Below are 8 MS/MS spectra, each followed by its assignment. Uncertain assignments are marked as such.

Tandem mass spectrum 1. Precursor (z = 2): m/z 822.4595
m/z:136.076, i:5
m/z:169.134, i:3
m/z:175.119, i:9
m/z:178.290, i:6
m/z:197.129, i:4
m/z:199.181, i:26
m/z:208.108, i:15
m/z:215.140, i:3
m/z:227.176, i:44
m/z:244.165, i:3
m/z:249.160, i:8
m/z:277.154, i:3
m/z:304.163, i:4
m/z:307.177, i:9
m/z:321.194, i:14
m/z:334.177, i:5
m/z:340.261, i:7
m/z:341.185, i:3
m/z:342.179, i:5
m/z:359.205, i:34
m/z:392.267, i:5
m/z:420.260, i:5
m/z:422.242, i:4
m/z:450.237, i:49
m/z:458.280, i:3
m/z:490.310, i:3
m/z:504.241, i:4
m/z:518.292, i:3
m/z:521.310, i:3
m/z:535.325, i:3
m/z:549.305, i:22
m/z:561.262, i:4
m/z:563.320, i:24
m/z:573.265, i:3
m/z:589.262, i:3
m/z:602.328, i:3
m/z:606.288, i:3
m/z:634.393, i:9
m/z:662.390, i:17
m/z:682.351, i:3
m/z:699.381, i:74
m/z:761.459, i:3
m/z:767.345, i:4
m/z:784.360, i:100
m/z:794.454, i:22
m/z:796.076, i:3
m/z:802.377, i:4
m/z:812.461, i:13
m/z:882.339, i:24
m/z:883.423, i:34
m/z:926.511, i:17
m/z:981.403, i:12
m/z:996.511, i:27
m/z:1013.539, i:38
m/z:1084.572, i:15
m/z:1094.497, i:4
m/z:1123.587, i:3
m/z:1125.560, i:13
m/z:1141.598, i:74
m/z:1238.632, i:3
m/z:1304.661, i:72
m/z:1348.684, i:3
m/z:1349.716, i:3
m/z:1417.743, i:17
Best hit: LLIYAASS[Dehydrated]LQSGVPSR, probability 0.45 or LLIYAAS[Dehydrated]SLQSGVPSR, probability 0.40
These differ only in where the modification sits.
Explained peaks, taking the likeliest candidate: 136.08 is immonium Y, 175.12 is y(1), 199.18 is a(2), 227.18 is b(2), 340.26 is b(3), 341.19 is int ASS[Dehydrated]L, 342.18 is y(3)-NH3, 359.21 is y(3), 422.24 is y(8)++, 602.33 is y(6), 1123.59 is y(12)-H2O, 1141.60 is y(12), 1304.66 is y(13), 1417.74 is y(14)

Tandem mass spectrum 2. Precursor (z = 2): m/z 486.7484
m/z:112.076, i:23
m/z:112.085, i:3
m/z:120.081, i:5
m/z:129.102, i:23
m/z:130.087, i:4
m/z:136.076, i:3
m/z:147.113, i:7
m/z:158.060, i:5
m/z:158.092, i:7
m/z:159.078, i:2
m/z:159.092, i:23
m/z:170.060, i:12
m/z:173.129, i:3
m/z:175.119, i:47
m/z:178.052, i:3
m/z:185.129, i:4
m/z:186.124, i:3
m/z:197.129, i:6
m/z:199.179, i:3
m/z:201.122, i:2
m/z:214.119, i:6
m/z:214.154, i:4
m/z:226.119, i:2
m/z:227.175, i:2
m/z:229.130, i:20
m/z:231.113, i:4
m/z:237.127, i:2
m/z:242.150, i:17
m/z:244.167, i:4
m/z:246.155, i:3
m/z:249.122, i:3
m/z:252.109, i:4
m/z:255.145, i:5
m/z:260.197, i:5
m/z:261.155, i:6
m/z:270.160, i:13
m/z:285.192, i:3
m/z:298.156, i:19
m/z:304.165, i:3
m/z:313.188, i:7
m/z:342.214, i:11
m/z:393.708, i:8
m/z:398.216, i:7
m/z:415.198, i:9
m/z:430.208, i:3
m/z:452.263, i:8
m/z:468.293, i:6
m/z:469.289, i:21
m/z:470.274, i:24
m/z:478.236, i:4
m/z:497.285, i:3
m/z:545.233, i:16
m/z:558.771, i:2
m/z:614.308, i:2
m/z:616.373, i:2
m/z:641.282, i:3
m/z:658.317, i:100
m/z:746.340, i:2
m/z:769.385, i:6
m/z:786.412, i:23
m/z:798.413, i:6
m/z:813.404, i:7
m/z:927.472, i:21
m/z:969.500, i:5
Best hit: WKIDGS[Dehydrated]ER, probability 0.65 or WKID[Dehydrated]GSER, probability 0.15 or WKIDGSE[Dehydrated]R, probability 0.10
These differ only in where the modification sits.
Explained peaks, taking the likeliest candidate: 158.09 is y(1)-NH3, 159.09 is immonium W, 175.12 is y(1), 298.16 is b(2)-NH3, 304.17 is y(2), 393.71 is y(7)++, 430.21 is y(4), 478.24 is precursor-NH3++, 545.23 is y(5), 641.28 is y(6)-NH3, 658.32 is y(6), 769.39 is y(7)-NH3, 786.41 is y(7)

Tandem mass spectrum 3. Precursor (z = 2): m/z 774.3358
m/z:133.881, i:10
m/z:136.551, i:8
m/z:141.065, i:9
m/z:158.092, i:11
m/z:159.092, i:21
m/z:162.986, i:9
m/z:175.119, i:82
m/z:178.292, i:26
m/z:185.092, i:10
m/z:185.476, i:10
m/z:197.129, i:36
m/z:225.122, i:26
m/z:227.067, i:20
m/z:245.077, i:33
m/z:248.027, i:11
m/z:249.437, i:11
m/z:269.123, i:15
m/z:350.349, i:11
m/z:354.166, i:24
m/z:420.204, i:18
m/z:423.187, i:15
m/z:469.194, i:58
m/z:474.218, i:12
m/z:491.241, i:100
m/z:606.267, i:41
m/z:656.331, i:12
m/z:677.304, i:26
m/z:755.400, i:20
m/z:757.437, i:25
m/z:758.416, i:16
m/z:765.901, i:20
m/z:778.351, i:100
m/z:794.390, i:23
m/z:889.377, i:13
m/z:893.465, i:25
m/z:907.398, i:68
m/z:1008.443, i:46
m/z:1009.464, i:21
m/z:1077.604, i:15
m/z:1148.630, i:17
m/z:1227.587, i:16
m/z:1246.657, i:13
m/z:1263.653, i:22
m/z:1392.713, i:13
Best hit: [Glu->pyro-Glu]-ELEDATETADAMNR, probability 0.75
Explained peaks: 158.09 is y(1)-NH3, 175.12 is y(1), 197.13 is a(2), 225.12 is b(2), 227.07 is int ED-H2O, 245.08 is int ED, 354.17 is b(3), 420.20 is y(3), 469.19 is b(4), 474.22 is y(4)-NH3, 491.24 is y(4), 606.27 is y(5), 677.30 is y(6), 778.35 is y(7), 889.38 is y(8)-H2O, 907.40 is y(8), 1008.44 is y(9)

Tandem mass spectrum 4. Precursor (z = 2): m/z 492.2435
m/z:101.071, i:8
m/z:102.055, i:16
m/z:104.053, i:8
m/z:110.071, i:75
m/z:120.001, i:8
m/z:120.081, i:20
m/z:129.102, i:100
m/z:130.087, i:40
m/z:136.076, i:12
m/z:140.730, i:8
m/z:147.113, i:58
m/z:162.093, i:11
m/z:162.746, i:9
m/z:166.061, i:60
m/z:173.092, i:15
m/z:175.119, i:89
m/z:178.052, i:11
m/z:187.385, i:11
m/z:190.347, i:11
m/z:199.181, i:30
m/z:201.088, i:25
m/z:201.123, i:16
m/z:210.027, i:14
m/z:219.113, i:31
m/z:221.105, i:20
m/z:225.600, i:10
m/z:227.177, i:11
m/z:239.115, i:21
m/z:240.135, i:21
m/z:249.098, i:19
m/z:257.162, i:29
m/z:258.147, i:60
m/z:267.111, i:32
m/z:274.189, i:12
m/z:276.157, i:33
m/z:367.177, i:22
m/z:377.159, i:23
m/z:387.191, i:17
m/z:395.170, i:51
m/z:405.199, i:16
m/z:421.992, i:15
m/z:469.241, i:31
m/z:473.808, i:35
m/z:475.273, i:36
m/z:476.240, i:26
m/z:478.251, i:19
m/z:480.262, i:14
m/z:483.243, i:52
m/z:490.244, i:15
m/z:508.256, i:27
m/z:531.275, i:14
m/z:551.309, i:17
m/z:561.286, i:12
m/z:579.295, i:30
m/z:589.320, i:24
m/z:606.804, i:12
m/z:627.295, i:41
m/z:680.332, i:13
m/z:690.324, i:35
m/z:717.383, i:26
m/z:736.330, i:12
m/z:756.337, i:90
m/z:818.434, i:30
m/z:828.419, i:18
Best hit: [Formyl]-HTQLAEEK, probability 0.90
Precursor error: +0.5 ppm | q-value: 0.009 | Protein: Myosin-11 (Myh11, O08638) | Location: 882-889
Explained peaks: 101.07 is immonium Q, 102.06 is immonium E, 110.07 is immonium H, 129.10 is y(1)-H2O, 130.09 is y(1)-NH3, 147.11 is y(1), 166.06 is b(1), 173.09 is int AE-CO, 201.09 is int AE, 239.12 is a(2), 249.10 is b(2)-H2O, 258.15 is y(2)-H2O, 267.11 is b(2), 276.16 is y(2), 367.18 is a(3), 377.16 is b(3)-H2O, 387.19 is y(3)-H2O, 395.17 is b(3), 405.20 is y(3), 476.24 is y(4), 480.26 is a(4), 483.24 is precursor-H2O++, 490.24 is b(4)-H2O, 508.26 is b(4), 561.29 is b(5)-H2O, 579.30 is b(5), 589.32 is y(5), 690.32 is b(6)-H2O, 717.38 is y(6), 818.43 is y(7)

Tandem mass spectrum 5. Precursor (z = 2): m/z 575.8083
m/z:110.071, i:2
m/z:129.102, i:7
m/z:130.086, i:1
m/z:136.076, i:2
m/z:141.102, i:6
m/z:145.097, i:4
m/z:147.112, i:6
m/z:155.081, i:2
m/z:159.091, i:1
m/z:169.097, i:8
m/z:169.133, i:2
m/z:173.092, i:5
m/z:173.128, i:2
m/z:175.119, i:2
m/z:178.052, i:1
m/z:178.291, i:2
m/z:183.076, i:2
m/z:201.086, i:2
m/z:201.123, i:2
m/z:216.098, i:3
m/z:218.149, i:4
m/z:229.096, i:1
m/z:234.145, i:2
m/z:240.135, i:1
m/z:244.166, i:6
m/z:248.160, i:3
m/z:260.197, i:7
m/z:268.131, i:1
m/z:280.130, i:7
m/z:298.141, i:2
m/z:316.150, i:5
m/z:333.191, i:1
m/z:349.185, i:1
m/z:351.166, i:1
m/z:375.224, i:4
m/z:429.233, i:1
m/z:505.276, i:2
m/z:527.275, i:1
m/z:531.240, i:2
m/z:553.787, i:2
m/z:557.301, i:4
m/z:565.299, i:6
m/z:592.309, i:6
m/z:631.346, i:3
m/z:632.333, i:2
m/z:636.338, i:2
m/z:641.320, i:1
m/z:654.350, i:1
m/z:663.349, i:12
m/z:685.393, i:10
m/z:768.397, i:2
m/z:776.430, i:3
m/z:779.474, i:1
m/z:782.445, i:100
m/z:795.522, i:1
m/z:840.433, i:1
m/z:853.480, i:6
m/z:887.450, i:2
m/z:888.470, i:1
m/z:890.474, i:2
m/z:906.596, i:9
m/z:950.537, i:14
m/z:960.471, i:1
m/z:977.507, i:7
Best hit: EAPAPPK[Acetyl]AEAK, probability 0.90
Precursor error: -0.8 ppm | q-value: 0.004 | Protein: Large ribosomal subunit protein uL23 (RPL23A, P62750) | Location: 8-18
Explained peaks: 129.10 is y(1)-H2O, 130.09 is y(1)-NH3, 141.10 is int AP-CO, 147.11 is y(1), 169.10 is int AP, 173.09 is a(2), 183.08 is b(2)-H2O, 201.09 is b(2), 201.12 is y(2)-NH3, 218.15 is y(2), 240.14 is int APA, 280.13 is b(3)-H2O, 298.14 is b(3), 351.17 is b(4)-H2O, 565.30 is int PPK[Acetyl]AE, 636.34 is int PPK[Acetyl]AEA, 685.39 is y(6), 782.45 is y(7), 853.48 is y(8), 950.54 is y(9)

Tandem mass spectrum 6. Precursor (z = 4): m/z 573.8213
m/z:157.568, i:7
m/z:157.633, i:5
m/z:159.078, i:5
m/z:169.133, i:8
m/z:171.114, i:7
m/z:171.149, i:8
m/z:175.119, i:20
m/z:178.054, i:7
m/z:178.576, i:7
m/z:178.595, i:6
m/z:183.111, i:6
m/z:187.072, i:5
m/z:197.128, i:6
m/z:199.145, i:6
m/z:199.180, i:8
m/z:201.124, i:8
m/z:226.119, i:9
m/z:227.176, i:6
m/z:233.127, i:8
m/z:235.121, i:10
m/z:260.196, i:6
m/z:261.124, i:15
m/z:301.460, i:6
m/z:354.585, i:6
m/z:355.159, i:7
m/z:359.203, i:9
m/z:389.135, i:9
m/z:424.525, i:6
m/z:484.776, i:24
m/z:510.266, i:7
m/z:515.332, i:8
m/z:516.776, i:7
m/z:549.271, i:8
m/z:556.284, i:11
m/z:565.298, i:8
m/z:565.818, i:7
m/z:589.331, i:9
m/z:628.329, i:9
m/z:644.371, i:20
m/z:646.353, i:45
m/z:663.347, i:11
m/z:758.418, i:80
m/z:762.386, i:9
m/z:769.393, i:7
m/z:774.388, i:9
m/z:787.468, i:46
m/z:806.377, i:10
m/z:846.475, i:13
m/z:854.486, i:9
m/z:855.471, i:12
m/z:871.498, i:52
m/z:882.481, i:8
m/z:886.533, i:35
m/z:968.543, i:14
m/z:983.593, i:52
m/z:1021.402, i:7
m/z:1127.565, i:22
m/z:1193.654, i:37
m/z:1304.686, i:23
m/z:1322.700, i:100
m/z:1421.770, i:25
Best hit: HPIKH[Carbamidomethyl]QGLPQEVLNENLLR, probability 0.35 or HPIK[Carbamidomethyl]HQGLPQEVLNENLLR, probability 0.30 or H[Carbamidomethyl]PIKHQGLPQEVLNENLLR, probability 0.05
These differ only in where the modification sits.
Explained peaks, taking the likeliest candidate: 171.11 is int GL, 175.12 is y(1), 199.18 is int LL-CO, 226.12 is int PQ, 227.18 is int LL, 235.12 is b(2), 484.78 is b(8)++, 515.33 is y(4), 644.37 is y(5), 758.42 is y(6), 854.49 is y(7)-NH3, 855.47 is b(7), 871.50 is y(7), 968.54 is b(8), 1193.65 is b(10), 1304.69 is b(11)-H2O, 1322.70 is b(11), 1421.77 is b(12)

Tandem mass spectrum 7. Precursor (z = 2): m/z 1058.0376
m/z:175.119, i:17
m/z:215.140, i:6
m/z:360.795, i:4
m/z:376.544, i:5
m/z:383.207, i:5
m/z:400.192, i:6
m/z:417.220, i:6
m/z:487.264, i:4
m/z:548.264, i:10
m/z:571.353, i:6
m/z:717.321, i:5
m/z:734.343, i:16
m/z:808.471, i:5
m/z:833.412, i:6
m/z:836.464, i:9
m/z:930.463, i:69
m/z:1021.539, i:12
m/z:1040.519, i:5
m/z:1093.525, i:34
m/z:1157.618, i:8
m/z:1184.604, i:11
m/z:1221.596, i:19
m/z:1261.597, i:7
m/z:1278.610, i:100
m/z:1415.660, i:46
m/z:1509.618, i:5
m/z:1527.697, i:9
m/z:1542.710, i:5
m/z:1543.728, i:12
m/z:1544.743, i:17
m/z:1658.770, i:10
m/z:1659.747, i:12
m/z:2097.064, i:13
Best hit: KTLLDQHGQYPVWMNQR with an M+1 precursor, probability 0.99
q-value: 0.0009 | Protein: Protein LLP homolog (Llph, Q9D945) | Location: 88-104
Explained peaks: 175.12 is y(1), 215.14 is int TL, 383.21 is int PVW, 400.19 is y(3)-NH3, 417.22 is y(3), 548.26 is y(4), 571.35 is b(5), 717.32 is y(5)-NH3, 734.34 is y(5), 808.47 is a(7), 833.41 is y(6), 836.46 is b(7), 930.46 is y(7), 1021.54 is b(9), 1093.53 is y(8), 1184.60 is b(10), 1221.60 is y(9), 1261.60 is y(10)-NH3, 1278.61 is y(10), 1415.66 is y(11), 1543.73 is y(12), 1544.74 is y(12) isotope, 1658.77 is y(13)

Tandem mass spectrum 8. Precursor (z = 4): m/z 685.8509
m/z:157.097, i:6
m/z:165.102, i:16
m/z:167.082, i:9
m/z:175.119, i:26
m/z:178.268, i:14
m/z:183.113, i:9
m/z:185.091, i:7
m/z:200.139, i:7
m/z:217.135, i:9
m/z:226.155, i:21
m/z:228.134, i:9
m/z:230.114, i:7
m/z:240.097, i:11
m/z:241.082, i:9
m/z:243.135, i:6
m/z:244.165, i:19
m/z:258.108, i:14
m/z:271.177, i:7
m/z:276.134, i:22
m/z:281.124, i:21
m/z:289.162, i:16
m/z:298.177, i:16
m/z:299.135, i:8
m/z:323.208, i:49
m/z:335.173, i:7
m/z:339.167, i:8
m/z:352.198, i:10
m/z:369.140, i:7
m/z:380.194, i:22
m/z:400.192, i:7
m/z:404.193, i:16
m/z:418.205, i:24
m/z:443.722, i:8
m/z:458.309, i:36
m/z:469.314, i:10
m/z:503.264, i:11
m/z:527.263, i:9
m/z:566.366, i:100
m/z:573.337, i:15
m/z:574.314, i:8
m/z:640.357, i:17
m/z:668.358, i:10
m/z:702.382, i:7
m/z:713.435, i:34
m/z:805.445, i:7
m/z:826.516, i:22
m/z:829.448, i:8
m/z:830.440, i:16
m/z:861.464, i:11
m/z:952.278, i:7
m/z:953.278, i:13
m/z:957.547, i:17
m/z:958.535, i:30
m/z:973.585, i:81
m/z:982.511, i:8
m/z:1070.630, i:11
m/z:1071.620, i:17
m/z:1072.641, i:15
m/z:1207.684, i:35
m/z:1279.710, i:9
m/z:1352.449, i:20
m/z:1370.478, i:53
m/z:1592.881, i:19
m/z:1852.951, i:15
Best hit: FQQVQEQMEAEIAHLKQEN[Deamidated]GILR, probability 0.99
Precursor error: +3.5 ppm | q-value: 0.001 | Protein: Kinectin (Ktn1, Q61595) | Location: 411-433
Explained peaks: 175.12 is y(1), 271.18 is y(2)-NH3, 276.13 is b(2), 404.19 is b(3), 458.31 is y(4), 503.26 is b(4), 573.34 is y(5), 640.36 is y(11)++, 702.38 is y(6), 830.44 is y(7), 861.46 is y(15)++, 958.54 is y(8), 982.51 is y(17)-NH3++, 1071.62 is y(9), 1279.71 is y(11), 1592.88 is y(14), 1852.95 is y(16)

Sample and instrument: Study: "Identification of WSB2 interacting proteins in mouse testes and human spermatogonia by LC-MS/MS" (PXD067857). The study covers Homo sapiens and Mus musculus. Anti-WSB2 or IgG immunoprecipitation with Protein A Dynabeads, SDS elution, SDS-PAGE, in-gel reduction, alkylation and trypsin digestion, C18 StageTip cleanup; Orbitrap Fusion Lumos HCD, label-free quantification. Cleaved with trypsin. Spectra were acquired on Orbitrap Fusion Lumos. These are deconvoluted peaks, so an ion of higher charge, the precursor included, can appear at its 1+ m/z.